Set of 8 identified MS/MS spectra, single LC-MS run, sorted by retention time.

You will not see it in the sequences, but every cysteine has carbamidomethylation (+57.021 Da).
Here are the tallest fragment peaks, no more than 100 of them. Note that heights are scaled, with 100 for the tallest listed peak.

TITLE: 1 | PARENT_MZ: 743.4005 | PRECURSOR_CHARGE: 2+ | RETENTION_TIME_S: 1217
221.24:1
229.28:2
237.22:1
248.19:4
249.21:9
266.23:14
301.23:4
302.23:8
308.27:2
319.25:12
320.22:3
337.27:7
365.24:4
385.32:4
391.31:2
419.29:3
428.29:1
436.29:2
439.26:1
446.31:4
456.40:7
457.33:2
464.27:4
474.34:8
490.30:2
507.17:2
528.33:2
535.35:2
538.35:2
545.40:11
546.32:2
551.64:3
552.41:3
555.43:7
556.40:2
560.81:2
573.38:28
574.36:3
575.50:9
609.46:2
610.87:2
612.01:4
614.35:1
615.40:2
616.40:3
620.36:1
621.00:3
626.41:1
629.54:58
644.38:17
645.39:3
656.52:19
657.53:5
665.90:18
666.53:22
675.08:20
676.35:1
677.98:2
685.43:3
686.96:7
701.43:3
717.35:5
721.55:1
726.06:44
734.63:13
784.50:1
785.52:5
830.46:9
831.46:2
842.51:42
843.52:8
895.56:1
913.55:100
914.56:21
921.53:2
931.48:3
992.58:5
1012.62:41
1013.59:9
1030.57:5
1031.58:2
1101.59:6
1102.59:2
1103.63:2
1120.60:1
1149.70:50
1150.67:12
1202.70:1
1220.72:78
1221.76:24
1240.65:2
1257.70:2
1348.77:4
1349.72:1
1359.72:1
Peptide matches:
1. HQAHVAGETVARPL (confident)
Fragment matches: 229.28 [y2], 385.32 [y3], 555.43 [y5], 656.52 [y6], 785.52 [y7], 842.51 [y8], 913.55 [y9], 1012.62 [y10], 1149.70 [y11], 575.50 [y11(2+)], 1220.72 [y12], 610.87 [y12(2+)], 1348.77 [y13], 675.08 [y13(2+)], 266.23 [b2], 337.27 [b3], 474.34 [b4], 573.38 [b5], 644.38 [b6], 701.43 [b7], 830.46 [b8], 931.48 [b9], 1030.57 [b10], 1101.59 [b11], 1257.70 [b12], 629.54 [b12(2+)], 665.90 [y13-H2O(2+)], 248.19 [b2-H2O], 249.21 [b2-NH3], 319.25 [b3-H2O], 446.31 [a4], 545.40 [a5], 616.40 [a6], 734.63 [precursor-H2O(2+)], 574.36 [b5 13C], 645.39 [b6 13C], 657.53 [y6 13C], 831.46 [b8 13C], 843.52 [y8 13C], 914.56 [y9 13C], 1013.59 [y10 13C], 1031.58 [b10 13C], 1102.59 [b11 13C], 1150.67 [y11 13C], 1221.76 [y12 13C], 1349.72 [y13 13C]

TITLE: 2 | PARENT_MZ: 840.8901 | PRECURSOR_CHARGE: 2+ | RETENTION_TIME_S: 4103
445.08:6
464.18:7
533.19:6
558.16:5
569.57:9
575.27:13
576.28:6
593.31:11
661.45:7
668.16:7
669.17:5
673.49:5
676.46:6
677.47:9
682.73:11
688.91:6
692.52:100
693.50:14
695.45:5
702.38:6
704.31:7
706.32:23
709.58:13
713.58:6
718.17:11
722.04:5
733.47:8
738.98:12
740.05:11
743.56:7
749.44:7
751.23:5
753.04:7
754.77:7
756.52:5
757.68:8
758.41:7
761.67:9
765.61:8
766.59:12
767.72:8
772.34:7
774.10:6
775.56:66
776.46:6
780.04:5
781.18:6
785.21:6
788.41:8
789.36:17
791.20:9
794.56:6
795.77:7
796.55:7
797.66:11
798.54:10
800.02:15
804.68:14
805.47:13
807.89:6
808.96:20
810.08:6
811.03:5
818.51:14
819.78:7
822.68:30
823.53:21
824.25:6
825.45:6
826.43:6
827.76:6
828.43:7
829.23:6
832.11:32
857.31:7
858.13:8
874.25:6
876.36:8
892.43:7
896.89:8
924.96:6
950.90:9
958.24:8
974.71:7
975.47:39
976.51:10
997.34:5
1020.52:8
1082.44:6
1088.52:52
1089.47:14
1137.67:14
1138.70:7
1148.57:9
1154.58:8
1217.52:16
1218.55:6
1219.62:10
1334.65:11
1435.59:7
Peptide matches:
1. WCDAKQSVIEM[Oxidation]ANL (confident)
Fragment matches: 464.18 [y4], 593.31 [y5], 706.32 [y6], 805.47 [y7], 892.43 [y8], 1020.52 [y9], 1148.57 [y10], 1219.62 [y11], 1334.65 [y12], 533.19 [b4], 789.36 [b6], 876.36 [b7], 975.47 [b8], 1088.52 [b9], 1217.52 [b10], 1435.59 [b12], 775.56 [b13(2+)], 575.27 [y5-H2O], 788.41 [y7-NH3], 738.98 [y13-H2O(2+)], 772.34 [b6-NH3], 832.11 [precursor-H2O(2+)], 976.51 [b8 13C], 1089.47 [b9 13C], 1218.55 [b10 13C]

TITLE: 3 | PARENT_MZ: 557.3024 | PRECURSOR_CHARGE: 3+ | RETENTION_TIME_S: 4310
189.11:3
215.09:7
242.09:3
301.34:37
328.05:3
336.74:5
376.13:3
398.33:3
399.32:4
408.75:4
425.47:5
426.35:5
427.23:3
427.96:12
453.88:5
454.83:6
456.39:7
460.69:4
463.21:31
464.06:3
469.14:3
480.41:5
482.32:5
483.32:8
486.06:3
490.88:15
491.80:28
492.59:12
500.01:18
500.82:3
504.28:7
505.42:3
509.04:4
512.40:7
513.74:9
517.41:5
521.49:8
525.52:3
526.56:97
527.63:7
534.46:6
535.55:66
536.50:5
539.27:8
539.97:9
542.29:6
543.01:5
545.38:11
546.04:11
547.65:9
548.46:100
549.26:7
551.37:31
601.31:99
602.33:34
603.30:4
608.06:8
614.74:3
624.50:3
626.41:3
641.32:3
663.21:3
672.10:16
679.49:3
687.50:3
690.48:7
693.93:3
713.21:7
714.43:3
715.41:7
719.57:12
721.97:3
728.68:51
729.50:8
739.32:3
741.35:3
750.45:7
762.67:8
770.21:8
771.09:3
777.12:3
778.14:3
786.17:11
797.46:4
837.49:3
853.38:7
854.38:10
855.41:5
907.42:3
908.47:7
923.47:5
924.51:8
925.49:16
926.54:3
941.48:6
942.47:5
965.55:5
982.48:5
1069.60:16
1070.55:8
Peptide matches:
1. VDLKPPFGGSAPSERL (confident)
Fragment matches: 504.28 [y4], 601.31 [y5], 301.34 [y5(2+)], 608.06 [y12(2+)], 728.68 [y14(2+)], 786.17 [y15(2+)], 215.09 [b2], 328.05 [b3], 797.46 [b7], 854.38 [b8], 427.96 [b8(2+)], 500.01 [b10(2+)], 1069.60 [b11], 535.55 [b11(2+)], 770.21 [b15(2+)], 513.74 [b15(3+)], 719.57 [y14-H2O(2+)], 490.88 [b10-H2O(2+)], 672.10 [y13(2+) or y6], 551.37 [precursor-H2O(3+)], 505.42 [y4 13C], 602.33 [y5 13C], 855.41 [b8 13C], 1070.55 [b11 13C]

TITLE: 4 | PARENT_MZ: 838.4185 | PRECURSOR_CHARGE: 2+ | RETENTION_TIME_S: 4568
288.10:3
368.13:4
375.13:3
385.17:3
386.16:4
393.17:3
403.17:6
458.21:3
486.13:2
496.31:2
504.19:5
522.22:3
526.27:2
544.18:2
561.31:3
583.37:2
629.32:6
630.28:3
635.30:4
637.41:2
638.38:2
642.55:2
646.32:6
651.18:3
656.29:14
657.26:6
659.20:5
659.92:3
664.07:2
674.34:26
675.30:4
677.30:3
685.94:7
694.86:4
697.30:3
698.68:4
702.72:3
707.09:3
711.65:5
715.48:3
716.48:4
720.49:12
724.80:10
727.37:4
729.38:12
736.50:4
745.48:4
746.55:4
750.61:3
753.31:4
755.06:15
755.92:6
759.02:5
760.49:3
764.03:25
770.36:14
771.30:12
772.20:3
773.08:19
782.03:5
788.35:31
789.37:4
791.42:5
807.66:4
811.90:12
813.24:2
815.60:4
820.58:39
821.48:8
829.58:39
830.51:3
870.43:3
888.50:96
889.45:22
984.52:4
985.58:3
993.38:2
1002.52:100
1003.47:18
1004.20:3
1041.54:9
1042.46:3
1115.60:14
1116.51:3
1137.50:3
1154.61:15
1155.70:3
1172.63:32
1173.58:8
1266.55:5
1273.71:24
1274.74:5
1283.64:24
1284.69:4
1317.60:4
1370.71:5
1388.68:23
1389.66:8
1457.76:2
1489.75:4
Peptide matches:
1. WTDTGINPRIESSSL (confident)
Fragment matches: 393.17 [y4], 522.22 [y5], 635.30 [y6], 791.42 [y7], 888.50 [y8], 1002.52 [y9], 1115.60 [y10], 1172.63 [y11], 1273.71 [y12], 1388.68 [y13], 694.86 [y13(2+)], 1489.75 [y14], 288.10 [b2], 403.17 [b3], 561.31 [b5], 674.34 [b6], 788.35 [b7], 1041.54 [b9], 1154.61 [b10], 1283.64 [b11], 1457.76 [b13], 729.38 [b13(2+)], 773.08 [b14(2+)], 870.43 [y8-H2O], 984.52 [y9-H2O], 385.17 [b3-H2O], 486.13 [b4-H2O], 656.29 [b6-H2O], 770.36 [b7-H2O], 1137.50 [b10-NH3], 1266.55 [b11-NH3], 720.49 [b13-H2O(2+)], 764.03 [b14-H2O(2+)], 646.32 [a6], 829.58 [precursor-H2O(2+)], 657.26 [b6-H2O 13C], 675.30 [b6 13C], 789.37 [b7 13C], 889.45 [y8 13C], 1003.47 [y9 13C], 1042.46 [b9 13C], 1116.51 [y10 13C], 1173.58 [y11 13C], 1274.74 [y12 13C], 1284.69 [b11 13C], 1389.66 [y13 13C]

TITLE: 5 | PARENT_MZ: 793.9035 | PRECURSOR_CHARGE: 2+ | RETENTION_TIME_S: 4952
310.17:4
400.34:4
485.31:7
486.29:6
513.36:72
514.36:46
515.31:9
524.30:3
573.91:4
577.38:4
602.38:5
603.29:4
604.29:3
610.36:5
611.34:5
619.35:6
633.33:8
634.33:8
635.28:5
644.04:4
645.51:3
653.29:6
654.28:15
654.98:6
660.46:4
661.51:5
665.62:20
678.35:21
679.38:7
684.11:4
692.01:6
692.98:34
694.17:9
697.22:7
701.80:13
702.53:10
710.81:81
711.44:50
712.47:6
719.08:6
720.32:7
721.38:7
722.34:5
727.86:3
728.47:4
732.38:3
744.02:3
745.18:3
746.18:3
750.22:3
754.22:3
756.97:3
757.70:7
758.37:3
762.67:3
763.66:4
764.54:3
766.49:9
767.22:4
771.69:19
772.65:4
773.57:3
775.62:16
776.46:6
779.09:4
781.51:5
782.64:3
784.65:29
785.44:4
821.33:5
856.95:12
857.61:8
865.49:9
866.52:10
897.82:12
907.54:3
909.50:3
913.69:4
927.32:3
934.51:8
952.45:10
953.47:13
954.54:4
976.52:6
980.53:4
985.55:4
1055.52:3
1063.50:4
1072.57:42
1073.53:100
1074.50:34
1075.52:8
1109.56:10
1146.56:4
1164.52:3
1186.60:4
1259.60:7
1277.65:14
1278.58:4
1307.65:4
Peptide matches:
1. SDFKEDVIETIKY (fairly confident)
Fragment matches: 310.17 [y2], 524.30 [y4], 653.29 [y5], 766.49 [y6], 865.49 [y7], 980.53 [y8], 1109.56 [y9], 692.98 [y11(2+)], 821.33 [b7], 934.51 [b8], 1063.50 [b9], 1164.52 [b10], 1277.65 [b11], 1146.56 [b10-H2O], 1259.60 [b11-H2O], 1278.58 [b11 13C]

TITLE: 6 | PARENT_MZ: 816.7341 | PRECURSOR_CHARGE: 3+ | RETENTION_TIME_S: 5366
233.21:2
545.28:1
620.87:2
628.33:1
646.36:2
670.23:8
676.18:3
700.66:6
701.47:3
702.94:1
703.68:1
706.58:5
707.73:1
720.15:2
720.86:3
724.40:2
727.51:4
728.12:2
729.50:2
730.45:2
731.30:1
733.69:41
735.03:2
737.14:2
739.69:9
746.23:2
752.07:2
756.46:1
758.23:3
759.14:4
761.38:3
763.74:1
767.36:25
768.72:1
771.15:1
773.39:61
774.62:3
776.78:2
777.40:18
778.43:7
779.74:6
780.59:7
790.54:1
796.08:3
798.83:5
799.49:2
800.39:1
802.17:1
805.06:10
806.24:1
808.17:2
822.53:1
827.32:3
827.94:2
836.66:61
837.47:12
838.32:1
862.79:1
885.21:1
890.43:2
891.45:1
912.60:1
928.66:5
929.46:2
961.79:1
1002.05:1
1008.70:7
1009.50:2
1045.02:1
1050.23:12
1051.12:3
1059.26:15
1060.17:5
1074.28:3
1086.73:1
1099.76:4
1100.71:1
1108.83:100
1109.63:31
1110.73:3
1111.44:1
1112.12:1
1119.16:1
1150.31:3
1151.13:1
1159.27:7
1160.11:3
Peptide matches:
1. VNDRLDREELCGTLPSCTVTL (confident)
Fragment matches: 777.40 [y7], 890.43 [y8], 729.50 [b12(2+)], 836.66 [b14(2+)], 928.66 [b16(2+)], 1008.70 [b17(2+)], 1059.26 [b18(2+)], 1108.83 [b19(2+)], 739.69 [b19(3+)], 1159.27 [b20(2+)], 773.39 [b20(3+)], 1050.23 [b18-H2O(2+)], 767.36 [b20-H2O(3+) or b20-NH3(3+)], 778.43 [y7 13C], 891.45 [y8 13C]

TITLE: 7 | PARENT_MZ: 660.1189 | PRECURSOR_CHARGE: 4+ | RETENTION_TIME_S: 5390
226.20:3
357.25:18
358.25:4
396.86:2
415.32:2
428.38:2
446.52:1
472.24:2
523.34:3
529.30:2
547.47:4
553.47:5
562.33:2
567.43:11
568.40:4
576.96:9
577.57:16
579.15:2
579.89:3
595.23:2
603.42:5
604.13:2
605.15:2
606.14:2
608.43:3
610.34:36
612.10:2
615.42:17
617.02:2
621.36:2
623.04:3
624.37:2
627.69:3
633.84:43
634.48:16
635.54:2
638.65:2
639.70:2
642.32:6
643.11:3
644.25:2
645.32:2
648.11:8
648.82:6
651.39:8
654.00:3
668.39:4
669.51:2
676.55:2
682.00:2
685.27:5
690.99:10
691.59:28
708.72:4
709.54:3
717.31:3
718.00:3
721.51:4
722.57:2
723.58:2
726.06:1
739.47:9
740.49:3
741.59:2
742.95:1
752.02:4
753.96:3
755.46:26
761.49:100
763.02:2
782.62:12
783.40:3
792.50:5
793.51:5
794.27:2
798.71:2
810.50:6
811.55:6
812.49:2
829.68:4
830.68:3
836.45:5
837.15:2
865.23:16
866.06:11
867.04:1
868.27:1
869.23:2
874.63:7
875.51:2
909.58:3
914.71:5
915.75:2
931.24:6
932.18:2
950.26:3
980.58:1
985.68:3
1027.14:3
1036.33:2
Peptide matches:
1. RIRRGTDECAIESIAVAATPIPKL (confident)
Fragment matches: 357.25 [y3], 567.43 [y5], 668.39 [y6], 739.47 [y7], 810.50 [y8], 909.58 [y9], 865.23 [b15(2+)], 576.96 [b15(3+)], 610.34 [b16(3+)], 633.84 [b17(3+)], 690.99 [b19(3+)], 761.49 [b21(3+)], 358.25 [y3 13C], 568.40 [y5 13C], 669.51 [y6 13C]

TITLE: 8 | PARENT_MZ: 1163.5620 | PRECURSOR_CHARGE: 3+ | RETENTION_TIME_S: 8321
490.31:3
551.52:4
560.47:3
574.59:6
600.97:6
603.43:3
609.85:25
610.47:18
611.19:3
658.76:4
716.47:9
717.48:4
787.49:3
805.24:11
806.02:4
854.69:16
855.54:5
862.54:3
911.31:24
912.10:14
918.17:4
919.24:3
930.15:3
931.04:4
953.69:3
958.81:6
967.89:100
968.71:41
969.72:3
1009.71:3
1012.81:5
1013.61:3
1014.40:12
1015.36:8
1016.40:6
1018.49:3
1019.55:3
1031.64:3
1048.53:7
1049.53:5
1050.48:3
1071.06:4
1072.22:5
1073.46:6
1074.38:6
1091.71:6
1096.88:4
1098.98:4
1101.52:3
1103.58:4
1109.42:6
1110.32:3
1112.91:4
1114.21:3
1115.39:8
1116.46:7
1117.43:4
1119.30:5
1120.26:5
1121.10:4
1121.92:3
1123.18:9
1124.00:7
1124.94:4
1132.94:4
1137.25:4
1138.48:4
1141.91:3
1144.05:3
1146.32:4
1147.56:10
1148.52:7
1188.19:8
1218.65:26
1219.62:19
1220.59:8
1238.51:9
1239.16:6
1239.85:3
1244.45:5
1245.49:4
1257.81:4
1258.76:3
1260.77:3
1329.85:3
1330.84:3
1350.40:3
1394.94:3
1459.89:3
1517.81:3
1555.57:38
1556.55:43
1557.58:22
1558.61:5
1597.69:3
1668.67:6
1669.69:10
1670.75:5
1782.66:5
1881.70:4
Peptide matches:
1. KKCSGTEASVVAPPPVVLLPDVETPSEEDCMF (confident)
Fragment matches: 1014.40 [y8], 1115.39 [y9], 1244.45 [y10], 1555.57 [y13], 1668.67 [y14], 862.54 [b8], 1048.53 [b10], 1147.56 [b11], 1218.65 [b12], 609.85 [b12(2+)], 805.24 [b16(2+)], 854.69 [b17(2+)], 911.31 [b18(2+)], 967.89 [b19(2+)], 716.47 [b21(3+)], 1123.18 [b22(2+)], 1238.51 [b24(2+)], 1015.36 [y8 13C], 1049.53 [b10 13C], 1116.46 [y9 13C], 1148.52 [b11 13C], 1219.62 [b12 13C], 1245.49 [y10 13C], 1556.55 [y13 13C]

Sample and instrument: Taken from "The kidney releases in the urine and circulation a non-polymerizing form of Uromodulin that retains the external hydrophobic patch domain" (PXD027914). The sample material stems from Homo sapiens. Recorded for this sample: method: Orbitrap Fusion Lumos, chymotrypsin digest, CID. The proteins had been digested by chymotrypsin. Fragmentation used: CID. The fragment scans are low resolution (about ±0.5 m/z).